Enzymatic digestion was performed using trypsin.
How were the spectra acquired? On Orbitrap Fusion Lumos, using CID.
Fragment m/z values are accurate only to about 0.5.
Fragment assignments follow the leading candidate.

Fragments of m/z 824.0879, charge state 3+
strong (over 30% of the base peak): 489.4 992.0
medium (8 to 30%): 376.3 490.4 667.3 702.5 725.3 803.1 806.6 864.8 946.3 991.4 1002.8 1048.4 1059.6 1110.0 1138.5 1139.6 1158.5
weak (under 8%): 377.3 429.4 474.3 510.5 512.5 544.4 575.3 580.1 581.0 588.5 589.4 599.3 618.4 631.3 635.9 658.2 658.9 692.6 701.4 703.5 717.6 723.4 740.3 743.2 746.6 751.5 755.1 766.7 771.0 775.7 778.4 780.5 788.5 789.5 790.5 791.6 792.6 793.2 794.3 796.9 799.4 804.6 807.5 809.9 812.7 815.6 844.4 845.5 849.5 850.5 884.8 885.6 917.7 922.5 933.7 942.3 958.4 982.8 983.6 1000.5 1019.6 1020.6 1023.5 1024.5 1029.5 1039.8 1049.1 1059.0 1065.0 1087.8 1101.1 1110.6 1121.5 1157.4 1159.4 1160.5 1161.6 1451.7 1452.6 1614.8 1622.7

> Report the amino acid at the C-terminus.
Lysine, written K.

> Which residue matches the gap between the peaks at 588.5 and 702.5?
With a residue mass of 114.0, asparagine (N) matches the gap of 114.0.

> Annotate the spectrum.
{"376.3": "y1", "489.4": "y2", "588.5": "y3", "702.5": "y4", "849.5": "y5", "1019.6": "y7", "667.3": "y10 2+", "922.5": "b6", "1023.5": "b7", "1138.5": "b8", "1451.7": "b11", "991.4": "b16 2+", "1048.4": "b17 2+", "377.3": "y1 M+1", "490.4": "y2 M+1", "703.5": "y4 M+1", "850.5": "y5 M+1", "1020.6": "y7 M+1", "1139.6": "b8 M+1"}

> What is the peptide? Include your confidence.
[TMT6plex]-PSYDTETDPSEGLM[Oxidation]NVLK[TMT6plex]
Match confidence: 99%
Next best: none